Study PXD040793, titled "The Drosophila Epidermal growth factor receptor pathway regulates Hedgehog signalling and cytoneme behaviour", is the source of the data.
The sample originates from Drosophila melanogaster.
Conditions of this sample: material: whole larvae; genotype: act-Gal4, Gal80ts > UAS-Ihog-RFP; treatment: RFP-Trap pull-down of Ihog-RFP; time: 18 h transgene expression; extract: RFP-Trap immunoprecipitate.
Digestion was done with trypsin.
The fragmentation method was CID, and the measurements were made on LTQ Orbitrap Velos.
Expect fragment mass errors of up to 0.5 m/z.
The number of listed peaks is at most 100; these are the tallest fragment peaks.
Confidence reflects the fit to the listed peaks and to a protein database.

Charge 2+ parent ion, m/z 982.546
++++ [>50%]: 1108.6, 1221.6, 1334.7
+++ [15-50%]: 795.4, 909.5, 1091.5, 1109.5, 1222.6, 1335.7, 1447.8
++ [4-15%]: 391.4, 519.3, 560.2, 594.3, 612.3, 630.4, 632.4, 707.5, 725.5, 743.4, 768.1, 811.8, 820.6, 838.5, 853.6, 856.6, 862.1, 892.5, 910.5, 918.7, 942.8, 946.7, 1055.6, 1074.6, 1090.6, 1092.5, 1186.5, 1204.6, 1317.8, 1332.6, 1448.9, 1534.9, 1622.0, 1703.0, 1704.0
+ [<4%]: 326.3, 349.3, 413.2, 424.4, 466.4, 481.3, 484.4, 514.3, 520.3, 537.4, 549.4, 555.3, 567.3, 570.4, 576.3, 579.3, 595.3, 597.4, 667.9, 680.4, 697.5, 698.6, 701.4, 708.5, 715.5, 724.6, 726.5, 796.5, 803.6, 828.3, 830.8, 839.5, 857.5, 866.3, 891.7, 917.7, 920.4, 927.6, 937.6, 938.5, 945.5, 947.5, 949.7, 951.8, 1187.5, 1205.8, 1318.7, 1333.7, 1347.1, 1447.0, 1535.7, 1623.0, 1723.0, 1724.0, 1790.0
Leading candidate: AGITSSLLLQANYIKESR
Estimated confidence: very high, 98%
Other candidates: -
Mods: none
Calculated mass: 1963.0738 Da
Intensity explained: 78%
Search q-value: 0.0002
Fragment annotation: 519.3: y4 | 520.3: y4 iso1 | 612.3: b7-H2O | 630.4: b7 | 632.4: y5 | 667.9: y11²⁺ | 715.5: a8 | 725.5: b8-H2O | 726.5: b8-H2O iso1 | 743.4: b8 | 795.4: y6 | 796.5: y6 iso1 | 811.8: y14²⁺ | 838.5: b9-H2O | 839.5: b9-H2O iso1 | 856.6: b9 | 857.5: b9 iso1 | 862.1: y15²⁺ | 892.5: y7-NH3 | 909.5: y7 | 910.5: y7 iso1 | 1055.6: b11 | 1090.6: y9-H2O | 1091.5: y9-NH3 | 1092.5: y9-NH3 iso1 | 1108.6: y9 | 1109.5: y9 iso1 | 1204.6: y10-NH3 | 1205.8: y10-NH3 iso1 | 1221.6: y10 | 1222.6: y10 iso1 | 1332.6: b13 | 1333.7: b13 iso1 | 1334.7: y11 | 1335.7: y11 iso1 | 1447.8: y12 | 1448.9: y12 iso1 | 1534.9: y13 | 1535.7: y13 iso1 | 1622.0: y14 | 1623.0: y14 iso1 | 1703.0: b16 | 1704.0: b16 iso1 | 1723.0: y15 | 1724.0: y15 iso1 | 1790.0: b17